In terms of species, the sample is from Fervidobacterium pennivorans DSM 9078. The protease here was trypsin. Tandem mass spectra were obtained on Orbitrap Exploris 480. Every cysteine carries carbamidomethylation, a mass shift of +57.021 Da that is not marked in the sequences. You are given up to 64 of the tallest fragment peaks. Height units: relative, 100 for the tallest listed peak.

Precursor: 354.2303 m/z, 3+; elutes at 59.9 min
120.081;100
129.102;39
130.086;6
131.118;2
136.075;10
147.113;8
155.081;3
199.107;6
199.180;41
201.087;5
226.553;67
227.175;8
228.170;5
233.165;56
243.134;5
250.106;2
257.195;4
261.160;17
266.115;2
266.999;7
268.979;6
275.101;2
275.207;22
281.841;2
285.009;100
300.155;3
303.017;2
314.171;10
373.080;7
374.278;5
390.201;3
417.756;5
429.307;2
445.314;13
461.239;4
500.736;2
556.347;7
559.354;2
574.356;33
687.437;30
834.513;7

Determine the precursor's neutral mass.
Take the m/z, subtract 1.00728, multiply what remains by 3, and you get 1059.669 Da.

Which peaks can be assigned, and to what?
{"147.11": "y1 +K", "275.21": "y2 +K", "374.28": "y3 +V", "445.31": "y4 +A", "574.36": "y5 +E", "687.44": "y6 +L", "834.51": "y7 +F", "417.76": "y7(2+)", "227.18": "b2 +LL", "129.10": "y1-H2O", "130.09": "y1-NH3", "257.20": "y2-H2O", "556.35": "y5-H2O", "199.18": "a2", "201.09": "int. EA", "228.17": "int. VK", "233.17": "int. LF-CO", "243.13": "int. LE", "261.16": "int. LF", "300.16": "int. EAV", "314.17": "int. LEA", "390.20": "int. FLE", "461.24": "int. FLEA", "120.08": "F immonium"}

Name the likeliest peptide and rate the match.
1) LLFLEAVKK (0.99)

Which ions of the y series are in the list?
y1, y2, y3, y4, y5, y6 and y7.